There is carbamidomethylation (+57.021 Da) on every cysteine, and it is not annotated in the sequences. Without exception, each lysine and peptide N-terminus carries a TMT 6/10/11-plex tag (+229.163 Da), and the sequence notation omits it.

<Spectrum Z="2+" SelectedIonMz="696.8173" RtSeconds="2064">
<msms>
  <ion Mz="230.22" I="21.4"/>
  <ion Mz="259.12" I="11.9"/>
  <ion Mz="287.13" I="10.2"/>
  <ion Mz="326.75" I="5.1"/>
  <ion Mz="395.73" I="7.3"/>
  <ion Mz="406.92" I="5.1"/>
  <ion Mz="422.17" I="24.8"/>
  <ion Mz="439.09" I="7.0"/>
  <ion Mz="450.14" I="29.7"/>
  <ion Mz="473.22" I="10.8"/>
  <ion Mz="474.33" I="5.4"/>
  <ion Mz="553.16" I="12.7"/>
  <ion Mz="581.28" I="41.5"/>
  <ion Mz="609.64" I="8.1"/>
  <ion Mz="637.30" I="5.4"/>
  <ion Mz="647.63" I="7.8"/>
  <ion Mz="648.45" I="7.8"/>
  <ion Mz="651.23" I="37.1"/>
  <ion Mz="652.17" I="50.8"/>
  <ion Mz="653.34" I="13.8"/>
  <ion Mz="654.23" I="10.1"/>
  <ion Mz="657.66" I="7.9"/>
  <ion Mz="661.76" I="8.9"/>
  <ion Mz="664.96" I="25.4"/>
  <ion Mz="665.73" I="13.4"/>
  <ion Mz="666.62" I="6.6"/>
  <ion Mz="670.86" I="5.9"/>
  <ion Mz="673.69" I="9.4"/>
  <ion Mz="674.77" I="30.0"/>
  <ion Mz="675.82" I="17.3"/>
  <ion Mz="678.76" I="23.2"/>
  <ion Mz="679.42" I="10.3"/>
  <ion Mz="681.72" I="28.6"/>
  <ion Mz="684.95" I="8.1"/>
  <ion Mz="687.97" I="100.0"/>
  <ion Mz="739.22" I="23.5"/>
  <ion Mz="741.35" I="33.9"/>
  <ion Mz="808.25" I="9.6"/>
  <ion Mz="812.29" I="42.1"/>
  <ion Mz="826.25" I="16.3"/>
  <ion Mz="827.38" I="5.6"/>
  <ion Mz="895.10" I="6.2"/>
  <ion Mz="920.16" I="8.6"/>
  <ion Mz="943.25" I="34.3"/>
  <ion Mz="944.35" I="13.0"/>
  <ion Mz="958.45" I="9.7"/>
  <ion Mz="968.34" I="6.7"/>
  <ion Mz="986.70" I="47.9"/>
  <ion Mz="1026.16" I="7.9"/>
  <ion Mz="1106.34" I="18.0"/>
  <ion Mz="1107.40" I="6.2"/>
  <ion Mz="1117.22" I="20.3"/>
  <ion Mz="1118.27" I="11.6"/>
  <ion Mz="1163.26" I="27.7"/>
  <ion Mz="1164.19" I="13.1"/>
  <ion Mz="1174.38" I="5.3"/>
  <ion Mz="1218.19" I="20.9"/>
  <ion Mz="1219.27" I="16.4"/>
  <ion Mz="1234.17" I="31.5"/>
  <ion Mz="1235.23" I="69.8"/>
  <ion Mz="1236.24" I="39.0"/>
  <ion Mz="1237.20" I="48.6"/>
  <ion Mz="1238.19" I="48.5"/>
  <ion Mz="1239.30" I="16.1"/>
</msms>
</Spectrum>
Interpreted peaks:
m/z 259.12: a1
m/z 287.13: b1
m/z 422.17: a2
m/z 450.14: b2
m/z 553.16: a3
m/z 581.28: b3
m/z 637.30: y5-NH3
m/z 652.17: b4
m/z 653.34: b4 13C
m/z 687.97: p-H2O^2
m/z 739.22: b5
m/z 741.35: y6
m/z 808.25: b6-H2O
m/z 812.29: y7
m/z 826.25: b6
m/z 827.38: b6 13C
m/z 943.25: y8
m/z 944.35: y8 13C
m/z 968.34: b7-H2O
m/z 1106.34: y9
m/z 1107.40: y9 13C
m/z 1117.22: b8
m/z 1118.27: b8 13C
Top candidate: GYMASSCMTR
Conf.: very high, 99%
Alternatives: -
PTMs: only the fixed ones
Molecular formula: C53[13C]4H94N15[15N]O18S3
Calculated monoisotopic mass: 1391.6199 Da
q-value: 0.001
Specificity: one end was not made by the enzyme
Residues whose order the peaks leave open: C7-M8, T9-R10

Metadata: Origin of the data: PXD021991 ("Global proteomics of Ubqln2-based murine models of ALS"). Species in the dataset: Homo sapiens and Mus musculus. Peptides were produced with trypsin as the protease. Fragmentation was done with CID. Expect fragment mass errors of up to 0.5 m/z.